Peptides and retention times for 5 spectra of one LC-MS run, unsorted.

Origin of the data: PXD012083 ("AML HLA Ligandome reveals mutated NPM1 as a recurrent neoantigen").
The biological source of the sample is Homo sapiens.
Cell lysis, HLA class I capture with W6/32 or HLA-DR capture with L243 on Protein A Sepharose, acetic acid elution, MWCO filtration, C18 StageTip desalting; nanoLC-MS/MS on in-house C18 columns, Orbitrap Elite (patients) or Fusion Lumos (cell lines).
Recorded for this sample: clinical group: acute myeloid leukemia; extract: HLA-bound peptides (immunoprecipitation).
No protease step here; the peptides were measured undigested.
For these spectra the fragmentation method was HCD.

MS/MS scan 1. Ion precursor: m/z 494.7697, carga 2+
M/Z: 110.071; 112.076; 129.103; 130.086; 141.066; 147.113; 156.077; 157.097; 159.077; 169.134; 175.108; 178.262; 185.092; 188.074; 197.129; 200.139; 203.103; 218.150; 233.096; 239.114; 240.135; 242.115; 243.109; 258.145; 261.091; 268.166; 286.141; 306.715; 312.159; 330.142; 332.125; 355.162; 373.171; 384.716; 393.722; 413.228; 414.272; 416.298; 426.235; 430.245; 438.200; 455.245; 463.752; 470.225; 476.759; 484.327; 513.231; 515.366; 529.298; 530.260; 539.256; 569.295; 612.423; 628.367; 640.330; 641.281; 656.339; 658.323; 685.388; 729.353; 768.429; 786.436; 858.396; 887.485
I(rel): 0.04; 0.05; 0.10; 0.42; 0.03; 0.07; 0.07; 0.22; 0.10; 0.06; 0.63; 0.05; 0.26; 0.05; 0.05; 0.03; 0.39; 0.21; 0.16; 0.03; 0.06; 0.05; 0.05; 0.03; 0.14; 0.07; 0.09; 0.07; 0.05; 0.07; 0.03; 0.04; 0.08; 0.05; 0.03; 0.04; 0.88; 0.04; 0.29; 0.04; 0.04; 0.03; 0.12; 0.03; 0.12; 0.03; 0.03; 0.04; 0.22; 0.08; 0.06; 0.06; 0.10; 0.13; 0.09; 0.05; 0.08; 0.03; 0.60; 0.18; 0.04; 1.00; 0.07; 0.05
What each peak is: 147.113 -> y1 +K, 218.150 -> y2 +A, 414.272 -> y4 +PV, 529.298 -> y5 +D, 628.367 -> y6 +V, 685.388 -> y7 +G, 786.436 -> y8 +T, 393.722 -> y8 2+, 887.485 -> y9 +T, 203.103 -> b2 +TT, 129.103 -> y1-H2O, 130.086 -> y1-NH3, 200.139 -> y2-H2O, 768.429 -> y8-H2O, 384.716 -> y8-H2O 2+, 185.092 -> b2-H2O, 286.141 -> b3-H2O, 175.108 -> a2, 141.066 -> internal TG-H2O, 157.097 -> internal GV, 159.077 -> internal TG, 169.134 -> internal PV-CO, 197.129 -> internal PV, 240.135 -> internal TGV-H2O, 258.145 -> internal TGV, 268.166 -> internal PVA, 373.171 -> internal TGVD
Peptide: TTTGVDPVAK
How sure: almost certain, 99%
RT: 28.9 min

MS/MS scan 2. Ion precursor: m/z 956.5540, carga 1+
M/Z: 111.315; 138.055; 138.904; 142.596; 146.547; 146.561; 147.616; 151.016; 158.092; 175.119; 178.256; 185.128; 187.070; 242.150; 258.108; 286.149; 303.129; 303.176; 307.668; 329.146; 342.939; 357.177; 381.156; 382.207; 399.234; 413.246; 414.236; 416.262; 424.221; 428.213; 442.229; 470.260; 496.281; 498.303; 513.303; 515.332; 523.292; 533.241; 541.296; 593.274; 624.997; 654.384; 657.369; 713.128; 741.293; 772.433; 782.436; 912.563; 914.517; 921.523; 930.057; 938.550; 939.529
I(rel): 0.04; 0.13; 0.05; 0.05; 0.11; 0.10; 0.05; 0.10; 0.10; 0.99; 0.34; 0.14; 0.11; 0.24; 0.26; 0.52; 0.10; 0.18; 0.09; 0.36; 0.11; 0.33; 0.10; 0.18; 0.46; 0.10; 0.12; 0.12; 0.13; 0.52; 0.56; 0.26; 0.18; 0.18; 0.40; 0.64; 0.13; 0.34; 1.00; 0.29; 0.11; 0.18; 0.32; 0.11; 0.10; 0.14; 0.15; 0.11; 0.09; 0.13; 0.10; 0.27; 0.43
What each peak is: 175.119 -> y1 +R, 303.176 -> y2 +Q, 416.262 -> y3 +I, 515.332 -> y4 +V, 772.433 -> y7 +AGE, 185.128 -> b2 +IA, 442.229 -> b5 +AGE, 541.296 -> b6 +V, 654.384 -> b7 +I, 782.436 -> b8 +Q, 498.303 -> y4-NH3, 424.221 -> b5-H2O, 523.292 -> b6-H2O, 414.236 -> a5, 513.303 -> a6, 938.550 -> precursor-H2O, 939.529 -> precursor-NH3, 187.070 -> internal GE, 242.150 -> internal IQ, 258.108 -> internal AGE, 329.146 -> internal AAGE, 357.177 -> internal AGEV, 470.260 -> internal EVIQ
Peptide: IAAGEVIQR
How sure: almost certain, 99%
RT: 41.3 min

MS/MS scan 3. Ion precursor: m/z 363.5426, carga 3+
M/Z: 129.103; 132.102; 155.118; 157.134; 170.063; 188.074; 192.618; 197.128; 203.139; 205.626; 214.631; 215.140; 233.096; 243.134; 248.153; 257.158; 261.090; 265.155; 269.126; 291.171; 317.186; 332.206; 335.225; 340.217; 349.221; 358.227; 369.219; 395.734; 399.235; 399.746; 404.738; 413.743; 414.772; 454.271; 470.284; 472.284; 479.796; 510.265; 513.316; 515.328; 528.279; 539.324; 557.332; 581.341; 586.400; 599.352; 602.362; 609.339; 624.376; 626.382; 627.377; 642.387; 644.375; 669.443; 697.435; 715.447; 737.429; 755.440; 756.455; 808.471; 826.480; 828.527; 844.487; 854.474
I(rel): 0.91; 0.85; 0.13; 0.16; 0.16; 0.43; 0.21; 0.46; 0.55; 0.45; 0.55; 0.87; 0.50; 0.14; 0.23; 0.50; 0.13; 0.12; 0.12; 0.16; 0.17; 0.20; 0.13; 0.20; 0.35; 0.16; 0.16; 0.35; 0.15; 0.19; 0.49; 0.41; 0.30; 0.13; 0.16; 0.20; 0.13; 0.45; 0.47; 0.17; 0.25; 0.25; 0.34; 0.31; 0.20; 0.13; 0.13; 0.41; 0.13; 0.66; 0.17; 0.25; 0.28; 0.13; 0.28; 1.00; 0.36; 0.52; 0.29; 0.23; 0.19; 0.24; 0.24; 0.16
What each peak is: 132.102 -> y1 +L, 203.139 -> y2 +A, 586.400 -> y5 +RVK, 715.447 -> y6 +E, 358.227 -> y6 2+, 828.527 -> y7 +L, 414.772 -> y7 2+, 261.090 -> b2 +ME, 697.435 -> y6-H2O, 349.221 -> y6-H2O 2+, 470.284 -> y8-H2O 2+, 233.096 -> a2, 399.235 -> internal LER, 513.316 -> internal ERVK, 528.279 -> internal ELER
Peptide: MELERVKAL
How sure: highly likely, 95%
Alternative assignments: EMLEKIGRL - less likely, 5%
RT: 56.2 min

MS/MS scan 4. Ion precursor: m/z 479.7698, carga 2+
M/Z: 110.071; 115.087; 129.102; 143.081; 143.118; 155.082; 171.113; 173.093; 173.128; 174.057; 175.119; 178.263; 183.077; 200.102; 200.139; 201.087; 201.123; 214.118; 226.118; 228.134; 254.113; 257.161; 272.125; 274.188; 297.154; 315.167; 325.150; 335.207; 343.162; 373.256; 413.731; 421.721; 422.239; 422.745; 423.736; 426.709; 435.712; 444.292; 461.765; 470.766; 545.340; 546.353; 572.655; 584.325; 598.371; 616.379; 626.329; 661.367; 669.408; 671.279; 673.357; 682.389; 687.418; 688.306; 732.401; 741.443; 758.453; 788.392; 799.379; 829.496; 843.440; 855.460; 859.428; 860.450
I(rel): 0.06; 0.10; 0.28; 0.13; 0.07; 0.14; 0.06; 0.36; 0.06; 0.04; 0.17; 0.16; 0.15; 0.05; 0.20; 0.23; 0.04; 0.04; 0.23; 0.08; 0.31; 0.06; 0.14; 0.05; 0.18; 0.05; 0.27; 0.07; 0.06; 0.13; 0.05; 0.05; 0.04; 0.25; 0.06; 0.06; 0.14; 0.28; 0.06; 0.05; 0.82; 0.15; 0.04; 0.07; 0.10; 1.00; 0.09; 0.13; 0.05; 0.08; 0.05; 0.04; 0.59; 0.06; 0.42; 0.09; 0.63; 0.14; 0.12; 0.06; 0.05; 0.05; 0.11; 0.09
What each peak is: 175.119 -> y1 +R, 274.188 -> y2 +V, 373.256 -> y3 +V, 444.292 -> y4 +A, 545.340 -> y5 +T, 616.379 -> y6 +A, 687.418 -> y7 +A, 758.453 -> y8 +A, 829.496 -> y9 +A, 201.087 -> b2 +EA, 272.125 -> b3 +A, 343.162 -> b4 +A, 257.161 -> y2-NH3, 598.371 -> y6-H2O, 669.408 -> y7-H2O, 335.207 -> y7-H2O 2+, 183.077 -> b2-H2O, 254.113 -> b3-H2O, 325.150 -> b4-H2O, 173.093 -> a2, 315.167 -> a4, 470.766 -> precursor-H2O 2+, 115.087 -> internal AA-CO, 143.081 -> internal AA, 143.118 -> internal AV-CO, 171.113 -> internal AV, 214.118 -> internal AAA
Peptide: EAAAATAVVR
How sure: almost certain, 99%
RT: 30.7 min

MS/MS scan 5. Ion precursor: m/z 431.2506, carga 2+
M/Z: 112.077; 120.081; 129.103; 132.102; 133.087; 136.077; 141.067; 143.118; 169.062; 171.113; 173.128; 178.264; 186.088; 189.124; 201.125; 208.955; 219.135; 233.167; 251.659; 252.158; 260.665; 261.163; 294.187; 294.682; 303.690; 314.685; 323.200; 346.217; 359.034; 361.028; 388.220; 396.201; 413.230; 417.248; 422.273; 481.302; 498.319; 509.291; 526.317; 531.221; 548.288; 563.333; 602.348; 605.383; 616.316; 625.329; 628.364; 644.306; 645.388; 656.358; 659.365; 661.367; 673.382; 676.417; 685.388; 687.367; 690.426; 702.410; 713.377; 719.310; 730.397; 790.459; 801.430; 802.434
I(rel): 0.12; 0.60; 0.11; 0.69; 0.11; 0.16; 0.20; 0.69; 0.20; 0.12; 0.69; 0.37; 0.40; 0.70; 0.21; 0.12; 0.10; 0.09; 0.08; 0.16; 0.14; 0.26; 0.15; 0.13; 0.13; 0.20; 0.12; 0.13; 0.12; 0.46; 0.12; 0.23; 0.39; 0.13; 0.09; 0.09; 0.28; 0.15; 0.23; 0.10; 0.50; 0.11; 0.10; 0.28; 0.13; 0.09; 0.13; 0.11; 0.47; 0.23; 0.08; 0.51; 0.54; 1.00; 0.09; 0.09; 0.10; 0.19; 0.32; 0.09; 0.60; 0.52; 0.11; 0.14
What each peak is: 132.102 -> y1 +I, 189.124 -> y2 +G, 605.383 -> y5 +RLF, 676.417 -> y6 +A, 790.459 -> y7 +N, 186.088 -> b2 +AN, 413.230 -> b4 +AR, 526.317 -> b5 +L, 673.382 -> b6 +F, 730.397 -> b7 +G, 171.113 -> y2-H2O, 294.682 -> y5-NH3 2+, 169.062 -> b2-NH3, 396.201 -> b4-NH3, 509.291 -> b5-NH3, 656.358 -> b6-NH3, 713.377 -> b7-NH3, 498.319 -> a5, 645.388 -> a6, 702.410 -> a7, 233.167 -> internal LF-CO, 261.163 -> internal LF, 120.081 -> immonium F
Peptide: ANARLFGI
How sure: almost certain, 99%
RT: 74.5 min